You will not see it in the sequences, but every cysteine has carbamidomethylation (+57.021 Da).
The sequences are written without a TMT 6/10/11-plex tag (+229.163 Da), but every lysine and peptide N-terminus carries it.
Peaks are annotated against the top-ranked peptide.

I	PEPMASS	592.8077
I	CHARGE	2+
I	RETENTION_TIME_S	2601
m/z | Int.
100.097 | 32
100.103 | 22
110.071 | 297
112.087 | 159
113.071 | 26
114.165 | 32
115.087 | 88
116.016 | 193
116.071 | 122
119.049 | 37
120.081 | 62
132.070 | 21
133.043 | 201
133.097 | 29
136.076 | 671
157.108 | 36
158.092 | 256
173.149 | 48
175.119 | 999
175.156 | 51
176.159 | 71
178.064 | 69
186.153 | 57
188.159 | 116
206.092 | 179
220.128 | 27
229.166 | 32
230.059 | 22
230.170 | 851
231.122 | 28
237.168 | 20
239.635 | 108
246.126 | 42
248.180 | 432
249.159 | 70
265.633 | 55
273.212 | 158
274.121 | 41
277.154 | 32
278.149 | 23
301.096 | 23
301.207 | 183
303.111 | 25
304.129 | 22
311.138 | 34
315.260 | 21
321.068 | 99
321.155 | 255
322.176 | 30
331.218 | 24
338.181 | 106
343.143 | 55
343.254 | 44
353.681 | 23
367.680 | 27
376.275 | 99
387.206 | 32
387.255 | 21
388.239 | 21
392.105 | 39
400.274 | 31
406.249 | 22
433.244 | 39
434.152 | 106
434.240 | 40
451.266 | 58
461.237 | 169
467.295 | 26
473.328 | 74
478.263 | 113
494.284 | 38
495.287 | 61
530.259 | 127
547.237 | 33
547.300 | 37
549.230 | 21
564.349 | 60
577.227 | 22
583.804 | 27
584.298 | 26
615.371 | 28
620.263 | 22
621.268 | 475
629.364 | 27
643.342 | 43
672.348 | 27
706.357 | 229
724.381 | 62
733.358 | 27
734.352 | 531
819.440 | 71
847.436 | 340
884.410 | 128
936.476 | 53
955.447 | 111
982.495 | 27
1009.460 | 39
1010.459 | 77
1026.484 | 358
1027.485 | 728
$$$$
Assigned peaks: 175.119 -> y1 +R; 338.181 -> y2 +Y; 451.266 -> y3 +L; 564.349 -> y4 +L; 724.381 -> y5 +C; 884.410 -> y6 +C; 301.207 -> b1 +A; 461.237 -> b2 +C; 621.268 -> b3 +C; 734.352 -> b4 +L; 847.436 -> b5 +L; 157.108 -> y1-H2O; 158.092 -> y1-NH3; 321.155 -> y2-NH3; 434.240 -> y3-NH3; 273.212 -> a1; 433.244 -> a2; 706.357 -> a4; 819.440 -> a5; 583.804 -> precursor-H2O++; 584.298 -> precursor-NH3++; 387.206 -> internal CLL; 434.152 -> internal CCL; 547.237 -> internal CCLL; 112.087 -> imm R-NH3; 133.043 -> imm C(cam); 136.076 -> imm Y; 230.170 -> whole tag
First choice: ACCLLYR
Certainty: 0.99
Other possibilities: none in contention
PTMs: only the fixed ones
Theoretical neutral mass: 1183.6045 Da
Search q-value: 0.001
Neutral mass: 1183.601 Da
Peptide ends: one end was not made by the enzyme

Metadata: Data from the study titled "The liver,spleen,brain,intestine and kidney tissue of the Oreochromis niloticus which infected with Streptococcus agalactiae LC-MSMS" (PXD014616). In terms of species, the sample is from Oreochromis niloticus niloticus. Protein cleavage by trypsin. Spectra were recorded on Q Exactive using HCD fragmentation.